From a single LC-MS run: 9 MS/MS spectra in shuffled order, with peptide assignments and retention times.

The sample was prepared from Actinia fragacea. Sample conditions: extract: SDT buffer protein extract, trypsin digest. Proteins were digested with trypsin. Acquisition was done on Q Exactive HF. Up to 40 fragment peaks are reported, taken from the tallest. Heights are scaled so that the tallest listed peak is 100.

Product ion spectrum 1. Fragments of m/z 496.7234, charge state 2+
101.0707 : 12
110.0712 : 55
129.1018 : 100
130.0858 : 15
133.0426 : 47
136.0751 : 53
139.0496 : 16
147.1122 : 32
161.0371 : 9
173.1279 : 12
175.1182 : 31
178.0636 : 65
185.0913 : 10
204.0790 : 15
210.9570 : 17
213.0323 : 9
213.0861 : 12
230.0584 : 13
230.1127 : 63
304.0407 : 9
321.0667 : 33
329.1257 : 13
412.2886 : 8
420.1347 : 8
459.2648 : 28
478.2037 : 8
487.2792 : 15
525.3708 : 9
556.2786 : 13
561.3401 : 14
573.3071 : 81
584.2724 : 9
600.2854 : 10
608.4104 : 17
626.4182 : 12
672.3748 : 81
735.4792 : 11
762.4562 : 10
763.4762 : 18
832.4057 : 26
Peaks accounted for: 672.3748 (y6) | 573.3071 (y5) | 133.0426 (a1) | 321.0667 (b2) | 175.1182 (y1) | 459.2648 (y4) | 832.4057 (y7) | 556.2786 (y5-NH3) | 101.0707 (Q immonium) | 420.1347 (b3)
Call: C[Carbamidomethyl]C[Carbamidomethyl]VNGQVR (high, 99%)
Retention time: 9.3 min

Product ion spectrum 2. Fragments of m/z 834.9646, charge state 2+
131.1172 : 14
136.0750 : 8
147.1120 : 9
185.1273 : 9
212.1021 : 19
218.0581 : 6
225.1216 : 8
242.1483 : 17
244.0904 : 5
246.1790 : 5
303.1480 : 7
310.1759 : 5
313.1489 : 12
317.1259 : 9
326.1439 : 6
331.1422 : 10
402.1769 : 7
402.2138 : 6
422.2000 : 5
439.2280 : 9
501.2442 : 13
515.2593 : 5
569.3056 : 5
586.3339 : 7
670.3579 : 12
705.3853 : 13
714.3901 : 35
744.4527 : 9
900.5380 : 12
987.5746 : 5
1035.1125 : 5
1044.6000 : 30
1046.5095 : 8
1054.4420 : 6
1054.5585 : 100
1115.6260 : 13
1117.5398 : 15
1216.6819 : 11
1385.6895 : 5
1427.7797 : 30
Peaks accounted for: 714.3901 (y15^2) | 1427.7797 (y15) | 1044.6000 (y11) | 242.1483 (b2) | 705.3853 (y15-H2O^2) | 1115.6260 (y12) | 900.5380 (y9) | 313.1489 (internal PNT) | 1216.6819 (y13) | 147.1120 (y1) | 744.4527 (y7) | 225.1216 (b2-NH3) | 246.1790 (y2) | 987.5746 (y10)
Call: LQPNTAGSGVSGILQVK (high, 99%)
Retention time: 47.0 min

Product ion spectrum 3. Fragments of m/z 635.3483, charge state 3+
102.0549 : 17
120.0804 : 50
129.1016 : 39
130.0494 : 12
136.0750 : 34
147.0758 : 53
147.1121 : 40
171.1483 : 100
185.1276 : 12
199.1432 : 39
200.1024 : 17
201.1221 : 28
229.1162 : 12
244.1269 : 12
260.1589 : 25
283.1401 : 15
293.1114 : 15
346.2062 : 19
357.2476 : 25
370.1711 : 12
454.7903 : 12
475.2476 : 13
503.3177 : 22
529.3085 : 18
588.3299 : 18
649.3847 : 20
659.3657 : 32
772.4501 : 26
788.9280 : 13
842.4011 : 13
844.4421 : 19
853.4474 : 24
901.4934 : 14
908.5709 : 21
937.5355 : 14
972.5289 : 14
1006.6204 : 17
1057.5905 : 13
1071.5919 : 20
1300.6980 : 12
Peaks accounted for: 171.1483 (a2) | 147.1121 (y1) | 129.1016 (y1-H2O) | 199.1432 (b2) | 136.0750 (Y immonium) | 659.3657 (y6) | 201.1221 (internal VE-CO) | 772.4501 (y7) | 853.4474 (y15^2) | 844.4421 (y15-H2O^2) | 346.2062 (y3) | 588.3299 (y5) | 200.1024 (internal AQ) | 102.0549 (E immonium) | 293.1114 (internal EY) | 901.4934 (y8) | 475.2476 (y4) | 1057.5905 (y10) | 788.9280 (y14^2) | 1300.6980 (y12) | 185.1276 (internal IA) | 229.1162 (internal VE) | 244.1269 (internal DK)
Call: VVEYIDKGVEIALEAQK (high, 99%)
Retention time: 57.9 min

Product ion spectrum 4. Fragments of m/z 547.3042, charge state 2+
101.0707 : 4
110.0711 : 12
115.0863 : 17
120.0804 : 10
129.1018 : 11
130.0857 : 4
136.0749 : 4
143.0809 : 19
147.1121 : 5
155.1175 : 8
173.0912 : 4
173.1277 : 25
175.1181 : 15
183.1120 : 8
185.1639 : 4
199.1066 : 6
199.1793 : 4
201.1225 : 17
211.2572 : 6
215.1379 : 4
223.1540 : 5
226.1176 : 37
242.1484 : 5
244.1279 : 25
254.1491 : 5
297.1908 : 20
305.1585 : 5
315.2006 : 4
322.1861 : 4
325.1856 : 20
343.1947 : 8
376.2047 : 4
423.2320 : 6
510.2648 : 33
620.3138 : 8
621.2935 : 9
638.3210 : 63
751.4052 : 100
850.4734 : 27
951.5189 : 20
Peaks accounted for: 751.4052 (y6) | 638.3210 (y5) | 226.1176 (b3-H2O) | 510.2648 (y4) | 850.4734 (y7) | 244.1279 (b3) | 173.1277 (internal TV-CO) | 325.1856 (b4-H2O) | 951.5189 (y8) | 143.0809 (b2) | 201.1225 (internal TV) | 115.0863 (a2) | 175.1181 (y1) | 120.0804 (F immonium) | 621.2935 (y5-NH3) | 343.1947 (b4) | 183.1120 (internal TV-H2O) | 620.3138 (y5-H2O) | 423.2320 (y3) | 242.1484 (internal IQ) | 305.1585 (y2-NH3) | 101.0707 (Q immonium) | 322.1861 (y2) | 376.2047 (y6^2) | 173.0912 (internal AT) | 315.2006 (a4)
Call: AATVIQSTFR (high, 99%)
Retention time: 31.5 min

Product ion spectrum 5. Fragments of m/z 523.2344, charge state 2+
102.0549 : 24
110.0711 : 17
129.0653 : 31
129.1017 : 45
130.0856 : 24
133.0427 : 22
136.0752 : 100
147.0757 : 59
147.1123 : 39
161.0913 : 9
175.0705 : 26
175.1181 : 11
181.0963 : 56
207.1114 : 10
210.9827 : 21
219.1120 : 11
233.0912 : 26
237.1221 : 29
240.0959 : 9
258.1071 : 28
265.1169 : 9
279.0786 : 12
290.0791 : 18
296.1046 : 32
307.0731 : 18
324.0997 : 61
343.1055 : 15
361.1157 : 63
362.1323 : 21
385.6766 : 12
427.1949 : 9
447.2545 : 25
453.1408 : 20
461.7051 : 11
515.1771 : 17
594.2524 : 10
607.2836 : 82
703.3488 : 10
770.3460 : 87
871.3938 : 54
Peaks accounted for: 136.0752 (Y immonium) | 770.3460 (y6) | 607.2836 (y5) | 324.0997 (internal YC[Carbamidomethyl]) | 147.0757 (a2) | 871.3938 (y7) | 129.1017 (y1-H2O) | 147.1123 (y1) | 296.1046 (internal YC[Carbamidomethyl]-CO) | 237.1221 (internal TY-CO) | 258.1071 (b3-H2O) | 175.0705 (b2) | 447.2545 (y4) | 130.0856 (y1-NH3) | 133.0427 (C(cam) immonium) | 385.6766 (y6^2) | 265.1169 (internal TY) | 427.1949 (y7-H2O^2)
Call: SSTYC[Carbamidomethyl]NSVK (high, 99%)
Retention time: 9.3 min

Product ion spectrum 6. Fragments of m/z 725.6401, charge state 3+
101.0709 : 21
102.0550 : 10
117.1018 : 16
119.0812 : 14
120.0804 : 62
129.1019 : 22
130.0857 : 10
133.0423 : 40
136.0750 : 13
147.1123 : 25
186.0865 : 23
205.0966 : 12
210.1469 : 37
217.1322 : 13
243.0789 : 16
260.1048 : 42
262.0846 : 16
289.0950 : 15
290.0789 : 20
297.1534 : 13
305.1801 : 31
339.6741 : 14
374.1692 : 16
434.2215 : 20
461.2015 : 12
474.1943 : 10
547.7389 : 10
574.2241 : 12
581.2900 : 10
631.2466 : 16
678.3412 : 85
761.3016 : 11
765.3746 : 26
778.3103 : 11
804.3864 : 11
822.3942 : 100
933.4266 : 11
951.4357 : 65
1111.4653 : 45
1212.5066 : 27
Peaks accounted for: 822.3942 (y8) | 678.3412 (y6) | 951.4357 (y9) | 120.0804 (F immonium) | 1111.4653 (y10) | 260.1048 (b2) | 133.0423 (C(cam) immonium) | 305.1801 (y3) | 1212.5066 (y11) | 765.3746 (y7) | 147.1123 (y1) | 186.0865 (internal QG) | 129.1019 (y1-H2O) | 101.0709 (Q immonium) | 434.2215 (y4) | 290.0789 (internal C[Carbamidomethyl]E) | 631.2466 (b6) | 262.0846 (internal TC[Carbamidomethyl]) | 374.1692 (internal PFE) | 289.0950 (internal C[Carbamidomethyl]Q) | 339.6741 (y6^2) | 461.2015 (internal SPFE) | 205.0966 (internal GF) | 574.2241 (b5) | 804.3864 (y8-H2O) | 778.3103 (b7) | 933.4266 (y9-H2O) | 581.2900 (y5) | 102.0550 (E immonium) | 130.0857 (y1-NH3)
Call: VC[Carbamidomethyl]QGEGFGQTC[Carbamidomethyl]EGSPFESAK (high, 99%)
Retention time: 40.1 min

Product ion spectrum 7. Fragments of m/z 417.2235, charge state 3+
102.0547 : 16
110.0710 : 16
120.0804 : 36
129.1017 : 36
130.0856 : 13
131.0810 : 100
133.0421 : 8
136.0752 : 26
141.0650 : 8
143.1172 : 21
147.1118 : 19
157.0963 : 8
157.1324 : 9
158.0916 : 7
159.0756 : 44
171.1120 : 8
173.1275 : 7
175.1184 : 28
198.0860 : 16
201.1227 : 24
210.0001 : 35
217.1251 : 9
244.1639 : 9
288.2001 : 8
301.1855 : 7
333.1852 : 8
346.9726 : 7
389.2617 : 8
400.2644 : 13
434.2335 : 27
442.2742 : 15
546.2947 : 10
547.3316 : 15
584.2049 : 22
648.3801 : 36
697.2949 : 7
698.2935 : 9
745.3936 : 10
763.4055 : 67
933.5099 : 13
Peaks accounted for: 131.0810 (a2) | 763.4055 (y6) | 159.0756 (b2) | 129.1017 (y1-H2O) | 120.0804 (F immonium) | 648.3801 (y5) | 143.1172 (internal GI-CO) | 147.1118 (y1) | 198.0860 (b3-H2O) | 547.3316 (y4) | 130.0856 (y1-NH3) | 400.2644 (y3) | 933.5099 (y8) | 745.3936 (y6-H2O) | 546.2947 (y10^2) | 244.1639 (y2) | 171.1120 (internal GI) | 141.0650 (b2-H2O)
Call: SAGTGIDTFRPK (high, 99%)
Retention time: 23.4 min

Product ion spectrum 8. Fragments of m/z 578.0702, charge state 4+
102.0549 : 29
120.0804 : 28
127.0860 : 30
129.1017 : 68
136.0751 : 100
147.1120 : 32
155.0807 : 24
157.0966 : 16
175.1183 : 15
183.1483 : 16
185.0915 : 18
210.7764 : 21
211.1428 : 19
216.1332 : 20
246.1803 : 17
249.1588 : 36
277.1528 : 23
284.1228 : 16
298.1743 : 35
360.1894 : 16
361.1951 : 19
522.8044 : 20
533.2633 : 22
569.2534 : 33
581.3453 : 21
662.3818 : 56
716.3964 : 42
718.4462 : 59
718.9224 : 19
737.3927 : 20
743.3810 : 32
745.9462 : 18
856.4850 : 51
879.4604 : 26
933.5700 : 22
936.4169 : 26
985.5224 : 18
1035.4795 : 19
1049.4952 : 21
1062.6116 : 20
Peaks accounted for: 136.0751 (Y immonium) | 129.1017 (a2) | 718.4462 (y6) | 147.1120 (y1) | 743.3810 (b7) | 102.0549 (E immonium) | 120.0804 (F immonium) | 933.5700 (y8) | 581.3453 (y10^2) | 216.1332 (internal SK) | 1062.6116 (y9) | 522.8044 (y9-H2O^2) | 737.3927 (y19^3) | 1035.4795 (b9) | 361.1951 (internal GFR) | 246.1803 (y2) | 360.1894 (internal PYV) | 157.0966 (b2) | 284.1228 (internal PDA)
Call: VGFRPDAYEIVESKPYVIVK (high, 99%)
Retention time: 54.5 min

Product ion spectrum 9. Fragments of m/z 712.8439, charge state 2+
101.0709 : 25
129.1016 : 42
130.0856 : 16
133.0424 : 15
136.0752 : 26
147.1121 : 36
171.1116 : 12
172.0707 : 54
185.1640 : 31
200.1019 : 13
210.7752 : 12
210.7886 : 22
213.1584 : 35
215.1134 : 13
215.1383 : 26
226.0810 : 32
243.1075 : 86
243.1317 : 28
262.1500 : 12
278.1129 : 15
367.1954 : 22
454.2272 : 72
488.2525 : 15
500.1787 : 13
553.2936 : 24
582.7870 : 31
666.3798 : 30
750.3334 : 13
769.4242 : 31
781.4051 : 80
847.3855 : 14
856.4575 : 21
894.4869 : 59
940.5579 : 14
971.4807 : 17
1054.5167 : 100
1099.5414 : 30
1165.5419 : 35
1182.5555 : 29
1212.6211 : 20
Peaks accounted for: 1054.5167 (y9) | 243.1075 (b3) | 781.4051 (y7) | 454.2272 (y4) | 894.4869 (y8) | 172.0707 (b2) | 129.1016 (y1-H2O) | 147.1121 (y1) | 1165.5419 (y10-NH3) | 226.0810 (b3-NH3) | 582.7870 (y10-H2O^2) | 666.3798 (y6) | 136.0752 (Y immonium) | 101.0709 (Q immonium) | 553.2936 (y5) | 367.1954 (y3) | 130.0856 (y1-NH3) | 133.0424 (C(cam) immonium) | 200.1019 (internal AQ) | 215.1134 (a3)
Call: NGAQC[Carbamidomethyl]IDLVSGYK (high, 99%)
Likely also present: LVLGADSPAIAQNR, 2+, precursor 712.89. Ions: 213.1584 (b2) | 488.2525 (y4) | 769.4242 (y7) | 856.4575 (y8) | 971.4807 (y9) | 1099.5414 (y11) | 1212.6211 (y12)
Retention time: 40.2 min